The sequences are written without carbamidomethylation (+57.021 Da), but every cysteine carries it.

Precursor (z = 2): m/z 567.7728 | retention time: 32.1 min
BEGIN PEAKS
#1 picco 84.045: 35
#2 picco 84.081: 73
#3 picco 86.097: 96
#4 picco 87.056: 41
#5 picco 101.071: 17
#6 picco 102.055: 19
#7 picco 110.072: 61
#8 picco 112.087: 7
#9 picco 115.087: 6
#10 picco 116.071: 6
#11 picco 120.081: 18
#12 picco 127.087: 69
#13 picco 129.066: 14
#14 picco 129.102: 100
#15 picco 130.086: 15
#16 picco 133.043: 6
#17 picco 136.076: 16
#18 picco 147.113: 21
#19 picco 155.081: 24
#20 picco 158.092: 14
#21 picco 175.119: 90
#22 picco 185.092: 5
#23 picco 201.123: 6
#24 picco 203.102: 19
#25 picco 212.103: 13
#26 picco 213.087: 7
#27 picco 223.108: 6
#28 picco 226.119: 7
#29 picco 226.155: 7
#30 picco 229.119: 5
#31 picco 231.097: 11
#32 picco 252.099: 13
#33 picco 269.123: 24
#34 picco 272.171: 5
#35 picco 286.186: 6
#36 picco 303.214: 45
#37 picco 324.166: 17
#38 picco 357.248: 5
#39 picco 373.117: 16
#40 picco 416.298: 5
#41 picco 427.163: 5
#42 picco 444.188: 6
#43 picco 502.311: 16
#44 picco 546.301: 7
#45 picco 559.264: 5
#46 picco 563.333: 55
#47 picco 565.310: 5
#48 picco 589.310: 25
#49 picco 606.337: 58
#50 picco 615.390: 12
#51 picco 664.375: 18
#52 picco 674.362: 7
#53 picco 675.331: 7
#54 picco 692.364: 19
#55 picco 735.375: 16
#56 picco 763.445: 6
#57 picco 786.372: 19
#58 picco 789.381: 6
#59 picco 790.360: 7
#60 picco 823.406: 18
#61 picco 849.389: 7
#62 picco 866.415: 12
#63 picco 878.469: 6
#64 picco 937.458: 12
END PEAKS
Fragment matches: no ion series assigned
Peptide: unidentified
Measured neutral mass: 1133.531 Da

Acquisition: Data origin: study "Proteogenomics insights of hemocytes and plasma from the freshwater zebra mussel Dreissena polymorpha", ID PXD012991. The sample comes from Dreissena polymorpha. The protein sample was treated with trypsin for digestion. Acquisition instrument: Q Exactive.